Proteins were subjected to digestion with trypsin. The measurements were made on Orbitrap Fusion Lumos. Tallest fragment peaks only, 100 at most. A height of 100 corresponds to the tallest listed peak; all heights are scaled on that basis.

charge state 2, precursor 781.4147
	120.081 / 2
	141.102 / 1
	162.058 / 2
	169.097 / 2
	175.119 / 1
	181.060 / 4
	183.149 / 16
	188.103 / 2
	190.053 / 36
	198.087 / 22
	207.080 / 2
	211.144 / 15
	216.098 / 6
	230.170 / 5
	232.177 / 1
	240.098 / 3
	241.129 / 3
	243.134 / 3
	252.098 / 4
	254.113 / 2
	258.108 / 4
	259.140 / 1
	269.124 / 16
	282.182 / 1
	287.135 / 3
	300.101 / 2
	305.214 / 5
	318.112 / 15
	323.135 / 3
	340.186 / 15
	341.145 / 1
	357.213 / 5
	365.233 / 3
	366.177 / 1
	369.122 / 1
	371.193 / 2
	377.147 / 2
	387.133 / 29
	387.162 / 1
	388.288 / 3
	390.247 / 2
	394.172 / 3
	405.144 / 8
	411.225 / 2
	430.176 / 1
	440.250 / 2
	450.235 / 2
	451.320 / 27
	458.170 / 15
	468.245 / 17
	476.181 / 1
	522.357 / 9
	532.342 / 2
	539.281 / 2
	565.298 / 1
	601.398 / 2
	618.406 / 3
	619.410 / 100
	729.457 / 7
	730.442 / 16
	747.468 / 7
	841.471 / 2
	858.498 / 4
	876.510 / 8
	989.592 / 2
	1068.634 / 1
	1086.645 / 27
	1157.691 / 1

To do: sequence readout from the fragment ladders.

From precursor m/z 781.4147 and charge 2+, the neutral mass comes to 1560.815 Da.

The y ladder begins at 19.018 (water plus a proton) and is read from the C-terminus:
y1 451.320: +432.302 = K(+304.21)
y2 522.357: +71.037 = A
y3 619.410: +97.053 = P
y4 747.468: +128.058 = Q
y5 876.510: +129.042 = E
y6 989.592: +113.082 = L/I
y7 1086.645: +97.053 = P
y8 1157.691: +71.046 = A
Interval from the last y ion to the full peptide (MH+): 404.13 = an unassigned stretch

Start at 1.007 (a proton) and follow the b series from the N-terminus:
b1 190.053: +189.046 = M(+15.99) with the terminal +42.01
b2 318.112: +128.059 = Q
b3 405.144: +87.032 = S
b4 476.181: +71.037 = A

The peptide (+42.01)-M(+15.99)QSAPLEQPAK(+304.21) is the match, with a theoretical mass of 1560.814 Da. Telling L from I takes more than these masses.

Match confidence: 0.99
Annotation: {"int. AP-CO": 141.102, "a1": 162.058, "int. AP": 169.097, "int. PL-CO": 183.149, "int. QS-CO": 188.103, "b1": 190.053, "int. QS-H2O": 198.087, "int. PL": 211.144, "int. QS": 216.098, "int. EQ-H2O": 240.098, "int. LE": 243.134, "b2-CH4SO": 254.113, "int. EQ": 258.108, "int. QSA-H2O": 269.124, "int. APL": 282.182, "int. QSA": 287.135, "b2-H2O": 300.101, "intact tag": 305.214, "b2": 318.112, "int. PLE": 340.186, "b3-CH4SO": 341.145, "int. LEQ": 371.193, "a3": 377.147, "b3-H2O": 387.133, "b3": 405.144, "int. APLE": 411.225, "y1": 451.320, "b4-H2O": 458.170, "int. PLEQ": 468.245, "b4": 476.181, "y2": 522.357, "int. PLEQP": 565.298, "y3-H2O": 601.398, "y3": 619.410, "y4-H2O": 729.457, "y4-NH3": 730.442, "y4": 747.468, "y5-H2O": 858.498, "y5": 876.510, "y6": 989.592, "y7-H2O": 1068.634, "y7": 1086.645, "y8": 1157.691}